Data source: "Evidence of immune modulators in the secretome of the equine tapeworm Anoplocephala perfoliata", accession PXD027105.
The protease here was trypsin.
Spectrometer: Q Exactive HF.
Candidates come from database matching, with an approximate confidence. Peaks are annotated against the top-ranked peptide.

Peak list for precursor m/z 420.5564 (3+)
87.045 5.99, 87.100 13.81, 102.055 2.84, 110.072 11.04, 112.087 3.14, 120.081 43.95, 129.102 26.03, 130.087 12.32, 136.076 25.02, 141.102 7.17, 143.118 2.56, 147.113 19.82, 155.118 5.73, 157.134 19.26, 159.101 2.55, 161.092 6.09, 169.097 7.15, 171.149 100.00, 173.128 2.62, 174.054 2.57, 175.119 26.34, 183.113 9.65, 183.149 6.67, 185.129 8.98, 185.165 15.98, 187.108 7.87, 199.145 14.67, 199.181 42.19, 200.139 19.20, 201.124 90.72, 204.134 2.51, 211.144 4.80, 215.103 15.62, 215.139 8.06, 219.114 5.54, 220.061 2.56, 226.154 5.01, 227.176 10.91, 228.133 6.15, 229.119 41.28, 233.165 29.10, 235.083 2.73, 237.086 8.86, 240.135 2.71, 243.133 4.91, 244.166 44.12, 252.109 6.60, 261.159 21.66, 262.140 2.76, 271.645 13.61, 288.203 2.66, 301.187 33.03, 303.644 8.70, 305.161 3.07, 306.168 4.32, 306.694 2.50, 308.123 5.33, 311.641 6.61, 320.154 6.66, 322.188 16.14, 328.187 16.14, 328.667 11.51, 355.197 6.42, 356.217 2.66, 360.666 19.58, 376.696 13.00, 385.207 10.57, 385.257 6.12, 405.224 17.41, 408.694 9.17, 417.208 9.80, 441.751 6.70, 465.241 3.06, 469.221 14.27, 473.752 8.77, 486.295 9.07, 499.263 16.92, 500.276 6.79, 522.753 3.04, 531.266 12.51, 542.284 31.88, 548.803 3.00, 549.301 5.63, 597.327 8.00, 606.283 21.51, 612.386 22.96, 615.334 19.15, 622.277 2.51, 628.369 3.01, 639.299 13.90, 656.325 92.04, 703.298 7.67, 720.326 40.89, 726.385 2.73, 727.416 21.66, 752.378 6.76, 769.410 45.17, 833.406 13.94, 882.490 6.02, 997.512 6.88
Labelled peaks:
- 175.119: y_1+
- 322.188: y_2+
- 469.221: y_3+
- 606.283: y_4+
- 303.644: y_4++
- 720.326: y_5+
- 360.666: y_5++
- 833.406: y_6+
- 417.208: y_6++
- 473.752: y_7++
- 531.266: y_8++
- 199.145: b_2+
- 305.161: y_2-NH3+
- 405.224: y_3-CH4SO+
- 542.284: y_4-CH4SO+
- 271.645: y_4-CH4SO++
- 656.325: y_5-CH4SO+
- 703.298: y_5-NH3+
- 328.667: y_5-CH4SO++
- 769.410: y_6-CH4SO+
- 385.207: y_6-CH4SO++
- 408.694: y_6-NH3++
- 882.490: y_7-CH4SO+
- 441.751: y_7-CH4SO++
- 465.241: y_7-NH3++
- 499.263: y_8-CH4SO++
- 522.753: y_8-NH3++
- 171.149: a_2+
- 328.187: int VDL
- 110.072: imm H
- 112.087: imm R-NH3
- 120.081: imm F
Proposed peptides:
1. VVDLINHM[+15.9949]FR: 0.99
Modified residues: oxidation on M8
Theoretical neutral mass: 1258.6492 Da
Error: -1.5 ppm
Bond coverage: 8 of 9
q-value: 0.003
Residues the ladder does not order: none